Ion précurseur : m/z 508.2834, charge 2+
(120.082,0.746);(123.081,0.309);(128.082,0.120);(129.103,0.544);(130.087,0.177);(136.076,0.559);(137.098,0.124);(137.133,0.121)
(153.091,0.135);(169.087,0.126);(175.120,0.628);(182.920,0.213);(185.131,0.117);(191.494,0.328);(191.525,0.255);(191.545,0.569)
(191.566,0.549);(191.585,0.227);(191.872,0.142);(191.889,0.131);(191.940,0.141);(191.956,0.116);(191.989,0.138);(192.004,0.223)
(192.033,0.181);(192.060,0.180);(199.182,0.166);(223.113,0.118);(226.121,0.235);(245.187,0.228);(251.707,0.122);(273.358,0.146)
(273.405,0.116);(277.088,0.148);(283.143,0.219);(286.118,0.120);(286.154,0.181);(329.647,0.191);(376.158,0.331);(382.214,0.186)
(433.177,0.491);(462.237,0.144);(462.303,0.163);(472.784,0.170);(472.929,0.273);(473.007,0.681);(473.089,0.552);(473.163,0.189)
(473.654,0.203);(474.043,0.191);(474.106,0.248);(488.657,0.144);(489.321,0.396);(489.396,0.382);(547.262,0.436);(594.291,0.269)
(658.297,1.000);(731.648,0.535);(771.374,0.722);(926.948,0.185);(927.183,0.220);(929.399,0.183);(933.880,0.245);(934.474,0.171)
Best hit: M[Oxidation]EVGPQLLL
Probability: 98%
Alternatives: none found
Modifications: oxidation on M1 | Molecular formula: C45H78N10O14S | Monoisotopic mass: 1014.5420 Da | Error: +10.1 ppm | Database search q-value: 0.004 | Protein: Structure-specific endonuclease subunit SLX4 (SLX4, Q8IY92) | Residues: 360-368
Fragment annotation: 245.187 = y2; 277.088 = b2; 376.158 = b3; 433.177 = b4; 658.297 = b6; 771.374 = b7; 594.291 = b6-CH4SO

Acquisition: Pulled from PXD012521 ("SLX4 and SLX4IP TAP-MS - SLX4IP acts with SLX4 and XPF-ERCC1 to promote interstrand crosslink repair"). Sample from Homo sapiens. Peptides were generated by digestion with trypsin. Peptides were fragmented with HCD and the spectra were recorded on Q Exactive.